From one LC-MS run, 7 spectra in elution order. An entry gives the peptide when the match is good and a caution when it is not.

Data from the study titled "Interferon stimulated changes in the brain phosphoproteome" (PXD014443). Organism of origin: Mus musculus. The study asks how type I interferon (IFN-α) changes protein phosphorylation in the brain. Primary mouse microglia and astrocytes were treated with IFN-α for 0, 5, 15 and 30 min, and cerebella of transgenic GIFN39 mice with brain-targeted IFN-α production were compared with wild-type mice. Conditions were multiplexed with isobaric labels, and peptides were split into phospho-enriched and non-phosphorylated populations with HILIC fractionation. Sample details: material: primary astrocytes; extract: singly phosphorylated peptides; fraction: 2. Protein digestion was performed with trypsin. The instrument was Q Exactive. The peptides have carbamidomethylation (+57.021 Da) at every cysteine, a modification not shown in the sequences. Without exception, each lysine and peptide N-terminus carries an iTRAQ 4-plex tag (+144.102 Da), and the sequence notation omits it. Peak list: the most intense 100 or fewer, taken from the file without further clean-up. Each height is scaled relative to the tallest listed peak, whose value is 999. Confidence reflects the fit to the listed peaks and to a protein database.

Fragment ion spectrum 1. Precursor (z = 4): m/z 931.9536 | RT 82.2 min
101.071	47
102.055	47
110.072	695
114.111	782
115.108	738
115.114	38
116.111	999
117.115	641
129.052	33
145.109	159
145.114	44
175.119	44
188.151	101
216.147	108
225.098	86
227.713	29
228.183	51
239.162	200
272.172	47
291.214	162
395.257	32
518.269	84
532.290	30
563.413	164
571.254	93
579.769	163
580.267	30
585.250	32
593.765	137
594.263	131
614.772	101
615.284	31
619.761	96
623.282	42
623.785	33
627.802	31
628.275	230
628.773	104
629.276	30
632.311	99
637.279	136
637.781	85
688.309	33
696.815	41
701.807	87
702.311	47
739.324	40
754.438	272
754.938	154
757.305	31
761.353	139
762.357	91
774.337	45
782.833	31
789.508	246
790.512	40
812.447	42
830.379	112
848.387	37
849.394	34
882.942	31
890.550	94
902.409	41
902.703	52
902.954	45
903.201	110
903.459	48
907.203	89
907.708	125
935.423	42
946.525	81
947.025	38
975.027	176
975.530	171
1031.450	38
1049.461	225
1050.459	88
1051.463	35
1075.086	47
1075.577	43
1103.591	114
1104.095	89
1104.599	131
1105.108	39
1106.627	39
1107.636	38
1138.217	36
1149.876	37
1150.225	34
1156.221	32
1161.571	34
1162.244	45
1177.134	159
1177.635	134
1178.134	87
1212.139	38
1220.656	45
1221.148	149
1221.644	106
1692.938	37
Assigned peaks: 102.055 E immonium; 110.072 H immonium; 114.111 reporter; 115.108 reporter; 115.114 reporter; 116.111 reporter; 117.115 reporter; 145.109 whole tag; 188.151 a1; 216.147 b1; 225.098 HS internal; 291.214 y1; 395.257 y4++; 518.269 b4; 563.413 y2; 585.250 b10-NH3++; 593.765 b10++; 594.263 b10++ iso1; 615.284 b5-NH3; 628.275 b11-H2O++; 628.773 b11-H2O++ iso1; 629.276 b11-H2O++ iso2; 632.311 b5; 637.279 b11++; 637.781 b11++ iso1; 701.807 b12-H2O++; 702.311 b12-H2O++ iso1; 739.324 b13++; 754.438 y9++; 754.938 y9++ iso1; 761.353 b6; 762.357 b6 iso1; 782.833 b14++; 789.508 y4; 790.512 y4 iso1; 830.379 b21+++; 848.387 b7; 849.394 b7 iso1; 890.550 y5; 902.409 b23+++; 907.203 precursor-H3PO4++++; 935.423 b8; 946.525 y13-H3PO4++; 947.025 y13-H3PO4++ iso1; 975.027 y14-H3PO4++; 975.530 y14-H3PO4++ iso1; 1031.450 b9-H2O; 1049.461 b9; 1050.459 b9 iso1; 1051.463 b9 iso2; 1075.086 y16-H3PO4++; 1103.591 y17-H3PO4++; 1104.095 y17-H3PO4++ iso1; 1104.599 y17-H3PO4++ iso2; 1105.108 y17-H3PO4++ iso3; 1106.627 y7; 1107.636 y7 iso1; 1177.134 y18-H3PO4++; 1177.635 y18-H3PO4++ iso1; 1178.134 y18-H3PO4++ iso2; 1220.656 y19-H3PO4++; 1221.148 y19-H3PO4++ iso1; 1221.644 y19-H3PO4++ iso2
Assignment: ASTNNESSNHSFGSLGS[+79.9663]LSDKESETPEKK with an M+1 precursor, probability 85% / ASTNNESSNHSFGSLGSLS[+79.9663]DKESETPEKK with an M+1 precursor, probability 15%
These differ only in where the modification sits.

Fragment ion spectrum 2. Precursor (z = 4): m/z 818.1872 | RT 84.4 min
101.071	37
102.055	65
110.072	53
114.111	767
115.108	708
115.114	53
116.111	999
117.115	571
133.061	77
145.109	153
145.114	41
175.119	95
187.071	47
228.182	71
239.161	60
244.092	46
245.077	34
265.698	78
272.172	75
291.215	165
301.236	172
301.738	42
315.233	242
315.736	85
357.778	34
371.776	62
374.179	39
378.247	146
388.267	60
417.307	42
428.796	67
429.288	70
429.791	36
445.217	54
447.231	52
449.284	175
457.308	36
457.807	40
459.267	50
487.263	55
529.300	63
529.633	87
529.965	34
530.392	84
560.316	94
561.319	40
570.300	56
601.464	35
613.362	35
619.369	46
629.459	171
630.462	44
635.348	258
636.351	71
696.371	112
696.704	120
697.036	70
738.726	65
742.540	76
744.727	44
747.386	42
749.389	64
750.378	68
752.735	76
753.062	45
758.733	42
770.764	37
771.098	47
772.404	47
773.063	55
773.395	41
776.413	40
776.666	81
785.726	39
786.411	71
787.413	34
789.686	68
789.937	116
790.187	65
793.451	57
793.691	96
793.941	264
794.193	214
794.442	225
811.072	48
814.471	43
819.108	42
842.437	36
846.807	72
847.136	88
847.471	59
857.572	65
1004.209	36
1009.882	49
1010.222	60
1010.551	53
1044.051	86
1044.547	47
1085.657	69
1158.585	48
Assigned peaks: 102.055 E immonium; 114.111 reporter; 115.108 reporter; 115.114 reporter; 116.111 reporter; 117.115 reporter; 145.109 whole tag; 187.071 GE internal; 245.077 ED internal; 265.698 b2++; 291.215 y1; 315.233 b3++; 315.736 b3++ iso1; 371.776 b4++; 378.247 y2; 417.307 b1; 428.796 b5++; 449.284 y3; 457.308 b6++; 457.807 b6++ iso1; 530.392 b2; 560.316 y4-H2O; 561.319 y4-H2O iso1; 601.464 a3; 613.362 b10-H2O++; 629.459 b3; 630.462 b3 iso1; 635.348 y5; 636.351 y5 iso1; 742.540 b4; 749.389 y6; 793.451 y12-H3PO4++; 793.691 precursor-H3PO4++++; 793.941 b13++; 794.442 b13++ iso1; 842.437 y12++; 1044.051 y17-H3PO4++; 1044.547 y17-H3PO4++ iso1; 1085.657 b8; 1158.585 y20-H3PO4++
Assignment: KLVINGGN[+0.9840]GTVEDRKPS[+79.9663]ELNGEASK, probability 85% / KLVIN[+0.9840]GGNGTVEDRKPS[+79.9663]ELNGEASK, probability 5%

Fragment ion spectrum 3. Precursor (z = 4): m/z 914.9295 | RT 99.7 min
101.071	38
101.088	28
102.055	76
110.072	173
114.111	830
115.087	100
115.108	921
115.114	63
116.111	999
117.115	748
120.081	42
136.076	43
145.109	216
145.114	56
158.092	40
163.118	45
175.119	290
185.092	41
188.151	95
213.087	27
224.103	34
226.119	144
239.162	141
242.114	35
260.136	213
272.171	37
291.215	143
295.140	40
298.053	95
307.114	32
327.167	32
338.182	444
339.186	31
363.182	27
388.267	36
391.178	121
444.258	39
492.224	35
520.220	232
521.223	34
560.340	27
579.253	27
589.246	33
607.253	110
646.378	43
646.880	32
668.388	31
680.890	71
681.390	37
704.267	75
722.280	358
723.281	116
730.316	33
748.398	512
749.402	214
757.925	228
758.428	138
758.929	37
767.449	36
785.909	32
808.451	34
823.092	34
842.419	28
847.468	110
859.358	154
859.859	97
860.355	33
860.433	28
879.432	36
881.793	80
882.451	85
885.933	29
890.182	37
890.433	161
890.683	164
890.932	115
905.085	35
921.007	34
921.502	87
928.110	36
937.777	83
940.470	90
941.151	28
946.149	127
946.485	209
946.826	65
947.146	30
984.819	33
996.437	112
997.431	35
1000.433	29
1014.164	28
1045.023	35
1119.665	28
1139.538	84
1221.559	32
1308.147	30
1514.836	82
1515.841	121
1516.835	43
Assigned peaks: 101.071 Q immonium; 102.055 E immonium; 114.111 reporter; 115.108 reporter; 115.114 reporter; 116.111 reporter; 117.115 reporter; 136.076 Y immonium; 145.109 whole tag; 158.092 y1-NH3; 175.119 y1; 224.103 PGS-H2O internal; 226.119 QP internal; 242.114 PGS internal; 260.136 b1; 327.167 PQT internal; 338.182 y2; 339.186 y2 iso1; 363.182 a2; 391.178 b2; 492.224 a3; 520.220 b3; 521.223 b3 iso1; 560.340 y8++; 579.253 a4; 589.246 b4-H2O; 607.253 b4; 646.378 y10++; 646.880 y10++ iso1; 680.890 y11-H2O++; 681.390 y11-H2O++ iso1; 704.267 b5-H2O; 722.280 b5; 723.281 b5 iso1; 748.398 y6; 749.402 y6 iso1; 757.925 y13-H2O++; 758.428 y13-H2O++ iso1; 758.929 y13-H2O++ iso2; 808.451 y14-H2O++; 847.468 y7; 890.182 precursor-H3PO4++++; 890.433 precursor-H3PO4++++ iso1; 890.683 precursor-H3PO4++++ iso2; 890.932 precursor-H3PO4++++ iso3; 921.007 y16-H2O++; 921.502 y16-NH3++; 1119.665 y8; 1514.836 y13-H2O; 1515.841 y13-NH3; 1516.835 y13-NH3 iso1
Assignment: DMESN[+0.9840]GPS[+79.9663]QPRDEEPQTPGSATKVPLAEYR with an M+1 precursor, probability 85% / DMESNGPSQPRDEEPQTPGS[+79.9663]ATKVPLAEYR with an M+2 precursor, probability 5%

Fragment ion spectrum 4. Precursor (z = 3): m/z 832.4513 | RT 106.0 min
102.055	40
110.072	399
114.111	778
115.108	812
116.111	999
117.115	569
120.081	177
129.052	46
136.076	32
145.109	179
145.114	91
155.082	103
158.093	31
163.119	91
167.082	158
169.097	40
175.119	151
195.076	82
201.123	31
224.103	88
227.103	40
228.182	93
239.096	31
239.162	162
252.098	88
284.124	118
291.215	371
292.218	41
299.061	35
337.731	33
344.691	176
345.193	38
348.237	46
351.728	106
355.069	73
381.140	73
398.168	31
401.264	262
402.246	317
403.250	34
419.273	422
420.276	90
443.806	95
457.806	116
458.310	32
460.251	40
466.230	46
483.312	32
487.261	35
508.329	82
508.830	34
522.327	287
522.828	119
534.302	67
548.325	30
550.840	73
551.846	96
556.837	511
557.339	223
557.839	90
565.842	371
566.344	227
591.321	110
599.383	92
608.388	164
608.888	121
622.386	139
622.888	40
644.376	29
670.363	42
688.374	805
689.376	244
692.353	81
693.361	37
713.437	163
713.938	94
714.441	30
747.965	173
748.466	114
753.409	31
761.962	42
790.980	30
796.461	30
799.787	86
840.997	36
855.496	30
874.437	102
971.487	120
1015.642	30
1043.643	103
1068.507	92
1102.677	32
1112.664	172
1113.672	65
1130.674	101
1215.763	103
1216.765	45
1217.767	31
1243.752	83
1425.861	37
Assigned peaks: 102.055 E immonium; 114.111 reporter; 115.108 reporter; 116.111 reporter; 117.115 reporter; 145.109 whole tag; 155.082 PG internal; 201.123 SI internal; 227.103 EP internal; 284.124 PGE internal; 291.215 y1; 292.218 y1 iso1; 344.691 y5++; 345.193 y5++ iso1; 351.728 b3++; 398.168 PGDQ internal; 401.264 b4++; 402.246 y2-NH3; 403.250 y2-NH3 iso1; 419.273 y2; 420.276 y2 iso1; 457.806 b5++; 458.310 b5++ iso1; 522.327 b6++; 522.828 b6++ iso1; 534.302 y3; 556.837 b7-H2O++; 557.339 b7-H2O++ iso1; 557.839 b7-H2O++ iso2; 565.842 b7++; 566.344 b7++ iso1; 591.321 y4; 622.386 b8++; 622.888 b8++ iso1; 670.363 y5-H2O; 688.374 y5; 689.376 y5 iso1; 713.437 b10-H3PO4++; 713.938 b10-H3PO4++ iso1; 714.441 b10-H3PO4++ iso2; 761.962 b11-H3PO4++; 874.437 y7; 971.487 y8; 1043.643 b6; 1102.677 a7; 1112.664 b7-H2O; 1113.672 b7-H2O iso1; 1130.674 b7; 1215.763 a8; 1216.765 a8 iso1; 1217.767 a8 iso2; 1243.752 b8; 1425.861 b10-H3PO4
Assignment: RKEVLESILS[+79.9663]PGEPGDQK with an M+1 precursor, probability 99%

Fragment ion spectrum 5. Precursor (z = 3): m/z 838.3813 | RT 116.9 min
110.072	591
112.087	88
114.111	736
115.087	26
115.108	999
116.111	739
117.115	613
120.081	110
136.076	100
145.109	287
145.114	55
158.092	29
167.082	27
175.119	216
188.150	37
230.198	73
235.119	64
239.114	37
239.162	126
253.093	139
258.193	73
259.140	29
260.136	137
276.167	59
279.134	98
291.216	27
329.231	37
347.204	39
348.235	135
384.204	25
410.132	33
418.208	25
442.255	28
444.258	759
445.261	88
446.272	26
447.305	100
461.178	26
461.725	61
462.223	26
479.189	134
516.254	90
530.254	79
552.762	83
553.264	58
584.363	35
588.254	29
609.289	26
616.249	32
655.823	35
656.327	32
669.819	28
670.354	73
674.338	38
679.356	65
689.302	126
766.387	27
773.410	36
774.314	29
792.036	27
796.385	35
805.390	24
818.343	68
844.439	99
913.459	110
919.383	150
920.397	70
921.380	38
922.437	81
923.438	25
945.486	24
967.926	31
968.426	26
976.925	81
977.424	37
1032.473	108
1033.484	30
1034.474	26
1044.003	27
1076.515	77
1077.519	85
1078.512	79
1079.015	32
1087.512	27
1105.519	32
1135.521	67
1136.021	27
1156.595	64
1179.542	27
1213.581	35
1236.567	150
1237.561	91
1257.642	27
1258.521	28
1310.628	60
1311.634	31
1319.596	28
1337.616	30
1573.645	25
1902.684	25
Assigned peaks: 110.072 H immonium; 112.087 R-NH3 immonium; 114.111 reporter; 115.108 reporter; 116.111 reporter; 117.115 reporter; 120.081 F immonium; 136.076 Y immonium; 145.109 whole tag; 260.136 b1; 279.134 y2; 418.208 y3-NH3; 530.254 y8-NH3++; 552.762 b9-H3PO4++; 553.264 b9-H3PO4++ iso1; 655.823 y10++; 656.327 y10++ iso1; 669.819 b11-H3PO4++; 679.356 y5; 766.387 y6; 805.390 precursor-H3PO4+++; 913.459 y7; 1076.515 y8; 1077.519 y8 iso1; 1213.581 y9; 1310.628 y10; 1311.634 y10 iso1
Assignment: DSPYQSRGS[+79.9663]PHYFSPFRPY with an M+1 precursor, probability 65% / DSPYQS[+79.9663]RGSPHYFSPFRPY with an M+1 precursor, probability 20% / DS[+79.9663]PYQSRGSPHYFSPFRPY with an M+1 precursor, probability 5%
These differ only in where the modification sits.

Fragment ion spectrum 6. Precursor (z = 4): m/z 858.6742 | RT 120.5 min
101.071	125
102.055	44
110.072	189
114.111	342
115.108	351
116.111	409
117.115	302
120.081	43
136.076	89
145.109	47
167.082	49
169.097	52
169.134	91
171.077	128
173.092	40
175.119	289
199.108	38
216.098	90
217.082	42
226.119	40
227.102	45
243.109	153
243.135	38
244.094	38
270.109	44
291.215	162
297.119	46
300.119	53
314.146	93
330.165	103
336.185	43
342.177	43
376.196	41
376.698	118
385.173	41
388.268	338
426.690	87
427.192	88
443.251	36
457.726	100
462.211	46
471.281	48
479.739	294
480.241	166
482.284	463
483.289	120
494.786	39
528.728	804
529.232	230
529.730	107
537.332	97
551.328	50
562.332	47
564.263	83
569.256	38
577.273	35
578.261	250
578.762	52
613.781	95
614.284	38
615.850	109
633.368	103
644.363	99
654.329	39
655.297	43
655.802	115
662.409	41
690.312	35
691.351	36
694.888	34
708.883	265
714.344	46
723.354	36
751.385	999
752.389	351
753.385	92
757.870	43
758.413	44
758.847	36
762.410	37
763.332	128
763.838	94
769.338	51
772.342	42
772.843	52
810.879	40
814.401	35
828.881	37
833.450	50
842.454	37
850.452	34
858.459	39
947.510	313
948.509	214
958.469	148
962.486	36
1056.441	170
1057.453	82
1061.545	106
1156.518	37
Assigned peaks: 101.071 Q immonium; 102.055 E immonium; 110.072 H immonium; 114.111 reporter; 115.108 reporter; 116.111 reporter; 117.115 reporter; 145.109 whole tag; 173.092 TA internal; 175.119 y1; 216.098 TN internal; 217.082 SE internal; 243.109 NQ internal; 243.135 EL internal; 270.109 PGD internal; 314.146 NQA internal; 330.165 SEL internal; 336.185 b5-H3PO4++; 342.177 VNQ internal; 376.196 y7++; 376.698 y7++ iso1; 385.173 b5++; 426.690 b6-H2O++; 427.192 b6-H2O++ iso1; 443.251 SELL internal; 462.211 b7-H2O++; 471.281 b3-H3PO4; 479.739 b8-H3PO4++; 480.241 b8-H3PO4++ iso1; 482.284 y4; 483.289 y4 iso1; 528.728 b8++; 529.232 b8++ iso1; 529.730 b8++ iso2; 569.256 b3; 577.273 PGDGLH internal; 578.261 b9++; 578.762 b9++ iso1; 613.781 b10++; 614.284 b10++ iso1; 654.329 y6; 655.297 b11-H2O++; 655.802 b11-H2O++ iso1; 723.354 b13-H3PO4++; 751.385 y7; 752.389 y7 iso1; 753.385 y7 iso2; 763.332 b13-H2O++; 763.838 b13-H2O++ iso1; 769.338 b5; 772.342 b13++; 772.843 b13++ iso1; 828.881 b14++; 850.452 y8; 947.510 y9; 948.509 y9 iso1; 958.469 b8-H3PO4; 1056.441 b8; 1057.453 b8 iso1; 1061.545 y10
Assignment: RTS[+79.9663]AETADVATSELLVNQASTNPVPGDGLHR with an M+1 precursor, probability 55% / RT[+79.9663]SAETADVATSELLVNQASTNPVPGDGLHR with an M+1 precursor, probability 30%
These differ only in where the modification sits.

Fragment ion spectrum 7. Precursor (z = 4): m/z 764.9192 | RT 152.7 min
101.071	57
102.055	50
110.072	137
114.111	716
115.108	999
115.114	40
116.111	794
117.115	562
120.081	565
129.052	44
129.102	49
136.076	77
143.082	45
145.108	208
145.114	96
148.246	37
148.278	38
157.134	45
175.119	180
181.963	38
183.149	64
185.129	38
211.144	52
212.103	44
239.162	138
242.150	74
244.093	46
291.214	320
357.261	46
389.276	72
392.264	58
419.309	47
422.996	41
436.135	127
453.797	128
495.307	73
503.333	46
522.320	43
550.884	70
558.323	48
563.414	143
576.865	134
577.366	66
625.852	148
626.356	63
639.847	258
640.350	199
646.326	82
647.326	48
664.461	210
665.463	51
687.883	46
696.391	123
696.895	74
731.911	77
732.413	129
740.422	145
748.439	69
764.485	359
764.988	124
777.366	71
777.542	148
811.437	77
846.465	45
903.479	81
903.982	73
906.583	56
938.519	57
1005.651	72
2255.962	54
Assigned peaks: 102.055 E immonium; 114.111 reporter; 115.108 reporter; 115.114 reporter; 116.111 reporter; 117.115 reporter; 120.081 F immonium; 136.076 Y immonium; 145.108 whole tag; 157.134 IA-CO internal; 185.129 IA internal; 291.214 y1; 357.261 b2; 389.276 y4++; 453.797 y5++; 503.333 y6++; 558.323 b8-H3PO4++; 563.414 y2; 576.865 y7++; 577.366 y7++ iso1; 639.847 b9-H3PO4++; 640.350 b9-H3PO4++ iso1; 664.461 y3; 665.463 y3 iso1; 696.391 b10-H3PO4++; 696.895 b10-H3PO4++ iso1; 731.911 b11-H3PO4++; 732.413 b11-H3PO4++ iso1; 748.439 y10++; 777.542 y4; 903.479 b14-H3PO4++; 903.982 b14-H3PO4++ iso1; 906.583 y5; 1005.651 y6
Assignment: LVS[+79.9663]SESKNYIALDDFVELTKK with an M+1 precursor, probability 45% / LVSS[+79.9663]ESKNYIALDDFVELTKK with an M+1 precursor, probability 35% / LVSSES[+79.9663]KNYIALDDFVELTKK with an M+1 precursor, probability 15%
These differ only in where the modification sits.